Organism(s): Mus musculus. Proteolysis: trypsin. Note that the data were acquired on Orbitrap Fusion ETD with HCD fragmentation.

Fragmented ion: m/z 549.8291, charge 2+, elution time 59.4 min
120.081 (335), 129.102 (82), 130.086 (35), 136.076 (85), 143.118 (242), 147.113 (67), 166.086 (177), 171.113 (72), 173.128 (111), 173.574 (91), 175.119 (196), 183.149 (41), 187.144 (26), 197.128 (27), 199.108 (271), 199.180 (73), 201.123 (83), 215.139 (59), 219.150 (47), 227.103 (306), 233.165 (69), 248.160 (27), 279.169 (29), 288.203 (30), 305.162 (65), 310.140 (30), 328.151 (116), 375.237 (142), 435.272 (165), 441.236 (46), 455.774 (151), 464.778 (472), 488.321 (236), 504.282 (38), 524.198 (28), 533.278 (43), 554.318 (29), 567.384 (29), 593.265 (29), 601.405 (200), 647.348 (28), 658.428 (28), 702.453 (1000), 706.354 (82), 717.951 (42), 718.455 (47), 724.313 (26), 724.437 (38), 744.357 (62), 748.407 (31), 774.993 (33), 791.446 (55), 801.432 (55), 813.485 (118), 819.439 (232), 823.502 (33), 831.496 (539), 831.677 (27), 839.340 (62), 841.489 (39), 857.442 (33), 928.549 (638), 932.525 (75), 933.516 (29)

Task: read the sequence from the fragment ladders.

The uncharged mass of the precursor at m/z 549.8291 (2+) is 1097.644 Da.

y ladder (C-terminus first), start = water + proton (19.018):
y1 175.119: +156.101 = R
y2 288.203: +113.084 = L/I
y3 375.237: +87.034 = S
y4 488.321: +113.084 = L/I
y5 601.405: +113.084 = L/I
y6 702.453: +101.048 = T
y7 831.496: +129.043 = E
y8 928.549: +97.053 = P
Gap between the last y ion and the whole peptide (MH+): 170.10 = a gap that could be A + V, or G + L/I

So far the sequence reads <gap 170.10>PETLLSLR, with masses in place of the unread parts. Leu and Ile weigh the same, so both are written L.

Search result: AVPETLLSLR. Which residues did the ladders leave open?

Gap 170.10 -> AV (170.106)
Total: 1097.644 Da calculated, 1097.644 Da from the precursor.

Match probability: 99%
Marked peaks:
175.119  y1
288.203  y2
375.237  y3
488.321  y4
601.405  y5
702.453  y6
831.496  y7
928.549  y8
464.778  y8++
171.113  b2
813.485  y7-H2O
455.774  y8-H2O++
143.118  a2
173.128  int LS-CO
187.144  int TL-CO
197.128  int VP
199.108  int PE-CO
201.123  int LS
215.139  int TL
227.103  int PE
310.140  int PET-H2O
328.151  int PET
441.236  int PETL
554.318  int PETLL